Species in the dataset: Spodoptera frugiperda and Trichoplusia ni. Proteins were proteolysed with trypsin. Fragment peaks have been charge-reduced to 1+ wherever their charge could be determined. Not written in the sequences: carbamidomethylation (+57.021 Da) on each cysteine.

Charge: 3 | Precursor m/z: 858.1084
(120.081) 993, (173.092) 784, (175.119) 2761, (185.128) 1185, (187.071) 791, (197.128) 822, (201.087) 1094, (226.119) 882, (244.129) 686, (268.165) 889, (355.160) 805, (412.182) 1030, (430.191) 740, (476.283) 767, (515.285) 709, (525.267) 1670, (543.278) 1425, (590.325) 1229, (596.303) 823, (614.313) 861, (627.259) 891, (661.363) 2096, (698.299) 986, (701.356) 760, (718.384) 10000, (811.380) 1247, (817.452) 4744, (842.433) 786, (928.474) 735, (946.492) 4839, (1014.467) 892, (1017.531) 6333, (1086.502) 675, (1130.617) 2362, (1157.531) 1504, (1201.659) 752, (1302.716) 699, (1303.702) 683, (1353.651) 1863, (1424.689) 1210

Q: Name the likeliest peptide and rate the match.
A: AATEGIAIDDEALTALAEVGANSTLR
Probability: 0.99
Other candidates: none

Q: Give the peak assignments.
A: 718.384 -> y7, 1017.531 -> y10, 946.492 -> y9, 817.452 -> y8, 175.119 -> y1, 1130.617 -> y11, 661.363 -> y6, 1353.651 -> b14-H2O, 525.267 -> b6-H2O, 1157.531 -> b12, 543.278 -> b6, 590.325 -> y5, 1424.689 -> b15-H2O, 185.128 -> internal IA, 201.087 -> internal EA, 412.182 -> b5-H2O, 226.119 -> b3-H2O, 614.313 -> b7, 596.303 -> b7-H2O, 355.160 -> b4-H2O, 187.071 -> internal EG, 842.433 -> b9, 173.092 -> internal AT, 476.283 -> y4, 701.356 -> y7-NH3, 1201.659 -> y12, 430.191 -> b5, 515.285 -> a6, 244.129 -> b3, 1086.502 -> b11

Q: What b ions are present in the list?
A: b3, b5, b6, b7, b9, b11 and b12.

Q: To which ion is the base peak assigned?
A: For m/z 718.384, the assignment is y7: the last 7 residues (GANSTLR), charge 1+.